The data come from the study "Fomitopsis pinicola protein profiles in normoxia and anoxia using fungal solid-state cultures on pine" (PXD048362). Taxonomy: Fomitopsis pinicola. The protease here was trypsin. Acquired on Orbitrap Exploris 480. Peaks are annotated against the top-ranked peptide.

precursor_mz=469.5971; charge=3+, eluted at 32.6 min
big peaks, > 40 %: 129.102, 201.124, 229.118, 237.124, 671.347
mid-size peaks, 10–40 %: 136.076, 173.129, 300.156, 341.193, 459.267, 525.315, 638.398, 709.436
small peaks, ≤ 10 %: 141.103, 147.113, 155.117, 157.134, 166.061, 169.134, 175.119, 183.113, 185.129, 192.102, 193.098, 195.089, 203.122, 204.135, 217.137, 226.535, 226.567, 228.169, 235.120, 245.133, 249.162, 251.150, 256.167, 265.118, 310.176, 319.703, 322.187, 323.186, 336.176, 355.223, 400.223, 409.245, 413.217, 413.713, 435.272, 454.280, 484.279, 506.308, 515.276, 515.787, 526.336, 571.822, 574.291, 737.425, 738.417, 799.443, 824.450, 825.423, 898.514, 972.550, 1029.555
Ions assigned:
mz,ion
175.119,y1 +R
972.550,y8
201.124,b2 +TV
183.113,b2-H2O
173.129,a2
Sequence: TVPHTVQIENIR [low, 40%]
Neutral mass: 1405.769 Da
Likely co-fragmented peptide: DLALAIHGK (2+), giving y1 147.113, y2 204.135, b2 229.118, b3 300.156, y3 341.193, y4 454.280, b5 484.279, y5 525.315, y6 638.398, y7 709.436